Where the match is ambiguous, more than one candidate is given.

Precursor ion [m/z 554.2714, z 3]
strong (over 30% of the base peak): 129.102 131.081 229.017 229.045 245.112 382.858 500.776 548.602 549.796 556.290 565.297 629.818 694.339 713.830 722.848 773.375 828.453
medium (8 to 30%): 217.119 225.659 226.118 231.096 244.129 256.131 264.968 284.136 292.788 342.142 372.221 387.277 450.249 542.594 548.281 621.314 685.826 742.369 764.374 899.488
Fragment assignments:
217.119 y2
244.129 b2
372.221 b3
828.453 b8
899.488 b9
450.249 b9++
500.776 b10++
565.297 b11++
629.818 b12++
694.339 b13++
722.848 b14++
773.375 b15++
256.131 y3-H2O
226.118 b2-H2O
556.290 b11-H2O++
621.314 b12-NH3++
685.826 b13-NH3++
764.374 b15-H2O++
548.602 parent-NH3+++
231.096 TE internal
Possible peptides:
  KDKKAEGAATEEEGTP - 99%
Elemental formula: C68H113N19O29 | Calculated mass: 1659.7952 Da | Cleavages seen: 10 of 15 | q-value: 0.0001 | Protein: Brain acid soluble protein 1 (BASP1, P80723) | Organism: Homo sapiens | Precursor neutral mass: 1659.792 Da | Stretches of unproven order: K1-D2, K4-A8

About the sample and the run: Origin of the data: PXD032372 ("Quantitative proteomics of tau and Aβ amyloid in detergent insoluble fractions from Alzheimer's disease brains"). Material from Homo sapiens was analysed. Conditions of this sample: material: frontal cortex; clinical group: Alzheimer's disease. Digestion protease: Lys-N. Fragment spectra were generated by HCD and measured on Orbitrap Eclipse.